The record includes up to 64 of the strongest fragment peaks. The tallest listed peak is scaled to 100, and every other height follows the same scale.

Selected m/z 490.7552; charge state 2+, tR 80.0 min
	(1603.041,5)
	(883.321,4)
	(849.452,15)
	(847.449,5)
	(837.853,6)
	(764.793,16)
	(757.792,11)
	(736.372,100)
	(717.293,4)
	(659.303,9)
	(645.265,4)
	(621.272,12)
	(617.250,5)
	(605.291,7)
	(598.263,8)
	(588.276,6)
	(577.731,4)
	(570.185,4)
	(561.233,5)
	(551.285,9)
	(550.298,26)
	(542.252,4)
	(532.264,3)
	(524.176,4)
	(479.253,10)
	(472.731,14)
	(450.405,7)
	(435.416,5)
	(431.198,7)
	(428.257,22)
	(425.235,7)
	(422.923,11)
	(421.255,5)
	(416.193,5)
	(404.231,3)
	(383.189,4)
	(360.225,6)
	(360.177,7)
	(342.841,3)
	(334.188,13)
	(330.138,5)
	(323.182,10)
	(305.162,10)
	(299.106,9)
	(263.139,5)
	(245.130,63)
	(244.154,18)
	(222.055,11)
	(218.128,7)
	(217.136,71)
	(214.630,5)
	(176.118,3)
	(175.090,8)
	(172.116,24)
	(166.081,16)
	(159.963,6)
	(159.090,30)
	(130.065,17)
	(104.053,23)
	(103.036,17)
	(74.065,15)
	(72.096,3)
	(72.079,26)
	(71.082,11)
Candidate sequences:
1. MIWEVFR: strong, 95%
Theoretical neutral mass: 979.4950 Da; Error: +0.9 ppm; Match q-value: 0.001; Protein: PacF protein (pacF, I3RB88); Protein positions: 1-7; Order not fixed by the main ion series: V5-R7
Fragment ions: 72.079 = V immonium | 104.053 = M immonium | 159.090 = W immonium | 217.136 = a2 | 245.130 = b2 | 305.162 = y2-NH3 | 360.177 = y5-NH3^2 | 404.231 = y3-NH3 | 421.255 = y3 | 425.235 = y6^2 | 550.298 = y4 | 736.372 = y5 | 849.452 = y6

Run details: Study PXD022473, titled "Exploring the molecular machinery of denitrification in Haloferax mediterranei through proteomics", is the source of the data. The sample comes from Haloferax mediterranei ATCC 33500. Recorded for this sample: strain: R-4 (ATCC 33500); material: membrane fraction (detergent micelles); genotype: wild type; treatment: anaerobic with 50 mM nitrate (denitrifying); time: 6 days anaerobic incubation; medium: 20% salt water with 0.5% yeast extract; extract: Triton X-100 solubilised membrane proteins; method: reversed-phase peptide LC, positive ESI QTOF, Auto MS/MS. The proteins had been digested by trypsin. Note that fragmentation was by CID.